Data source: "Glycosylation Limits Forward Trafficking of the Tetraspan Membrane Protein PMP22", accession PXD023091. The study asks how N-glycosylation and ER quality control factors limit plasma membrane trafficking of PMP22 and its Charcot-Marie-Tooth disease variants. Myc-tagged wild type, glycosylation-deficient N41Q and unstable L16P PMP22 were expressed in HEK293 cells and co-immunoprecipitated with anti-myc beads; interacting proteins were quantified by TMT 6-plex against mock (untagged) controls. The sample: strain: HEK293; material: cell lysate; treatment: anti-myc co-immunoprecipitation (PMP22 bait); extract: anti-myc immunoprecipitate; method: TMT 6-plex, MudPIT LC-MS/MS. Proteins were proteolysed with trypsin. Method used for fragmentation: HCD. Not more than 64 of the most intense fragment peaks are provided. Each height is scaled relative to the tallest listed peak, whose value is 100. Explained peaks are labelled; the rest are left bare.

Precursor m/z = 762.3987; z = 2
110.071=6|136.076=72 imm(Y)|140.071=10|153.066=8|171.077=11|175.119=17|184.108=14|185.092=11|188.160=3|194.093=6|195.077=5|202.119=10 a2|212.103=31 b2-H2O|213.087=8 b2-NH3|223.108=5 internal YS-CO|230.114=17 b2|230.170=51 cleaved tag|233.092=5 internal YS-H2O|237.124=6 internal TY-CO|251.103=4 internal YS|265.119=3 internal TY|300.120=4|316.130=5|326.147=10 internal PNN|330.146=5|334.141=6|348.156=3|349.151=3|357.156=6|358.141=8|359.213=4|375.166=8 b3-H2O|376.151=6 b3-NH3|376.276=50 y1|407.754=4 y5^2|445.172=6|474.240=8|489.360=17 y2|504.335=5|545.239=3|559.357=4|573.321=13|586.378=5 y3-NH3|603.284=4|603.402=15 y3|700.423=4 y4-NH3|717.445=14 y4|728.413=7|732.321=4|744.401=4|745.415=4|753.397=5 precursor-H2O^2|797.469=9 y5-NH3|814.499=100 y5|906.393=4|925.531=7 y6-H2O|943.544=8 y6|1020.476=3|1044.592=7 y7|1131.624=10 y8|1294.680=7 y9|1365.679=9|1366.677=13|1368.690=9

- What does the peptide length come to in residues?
  Residues: 11.

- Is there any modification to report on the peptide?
  Yep: a TMT 6/10/11-plex tag on K11.

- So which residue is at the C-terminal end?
  Lysine, K.

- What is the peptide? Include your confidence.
  QTYSTEPNNLK(tmt) (99%)